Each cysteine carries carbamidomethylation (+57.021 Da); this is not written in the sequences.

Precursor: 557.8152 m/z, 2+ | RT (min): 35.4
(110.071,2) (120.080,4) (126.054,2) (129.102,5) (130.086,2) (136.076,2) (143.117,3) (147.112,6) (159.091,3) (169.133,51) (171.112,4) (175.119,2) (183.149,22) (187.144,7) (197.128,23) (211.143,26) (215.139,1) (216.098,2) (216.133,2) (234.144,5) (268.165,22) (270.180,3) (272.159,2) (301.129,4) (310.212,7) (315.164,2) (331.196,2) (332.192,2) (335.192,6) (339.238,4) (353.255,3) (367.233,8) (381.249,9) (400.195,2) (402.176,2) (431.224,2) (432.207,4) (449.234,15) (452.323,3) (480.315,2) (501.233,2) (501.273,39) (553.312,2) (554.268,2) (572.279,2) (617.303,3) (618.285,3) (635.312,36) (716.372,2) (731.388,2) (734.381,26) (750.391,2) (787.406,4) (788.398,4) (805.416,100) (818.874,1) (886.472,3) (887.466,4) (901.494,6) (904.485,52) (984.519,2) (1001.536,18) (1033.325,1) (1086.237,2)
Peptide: LPVAVWNTSK
Confidence in the match: 99%
Formula: C52H83N13O14 | Precursor mass error: -2.1 ppm | Share of listed intensity explained: 91% | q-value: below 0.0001 | Protein match: beta-N-acetylhexosaminidase (Fjoh_4808, A5FAG5) | Protein positions: 596-605 | Protein's organism: Flavobacterium johnsoniae | Neutral mass: 1113.616 Da | Order not shown by the fragments: none
Peak annotations: y1-H2O 129.102, y1-NH3 130.086, VA-CO internal 143.117, y1 147.112, immonium W 159.091, PV-CO internal 169.133, VA internal 171.112, a2 183.149, PV internal 197.128, b2 211.143, NT internal 216.098, y2-H2O 216.133, y2 234.144, PVA internal 268.165, VAV internal 270.180, WN internal 301.129, b3 310.212, y3 335.192, a4 353.255, PVAV internal 367.233, b4 381.249, VWN internal 400.195, WNT internal 402.176, y4-H2O 431.224, y4-NH3 432.207, y4 449.234, a5 452.323, b5 480.315, y9 2+ 501.273, PVAVW internal 553.312, y5-H2O 617.303, y5-NH3 618.285, y5 635.312, y6-H2O 716.372, y6 734.381, y7-H2O 787.406, y7-NH3 788.398, y7 805.416, y8-H2O 886.472, y8-NH3 887.466, y8 904.485, y9-NH3 984.519, y9 1001.536
Further peaks fit a co-eluting peptide: TIGLVSVDPSK (2+), giving b2 215.139, b3 272.159, y3 331.196, y7 731.388, y9 901.494

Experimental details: organism=Flavobacterium johnsoniae UW101. Sample details: strain: UW101; extract: SDS-PAGE gel bands, trypsin digest. Proteolytic enzyme: trypsin. Spectra from Orbitrap Fusion Lumos.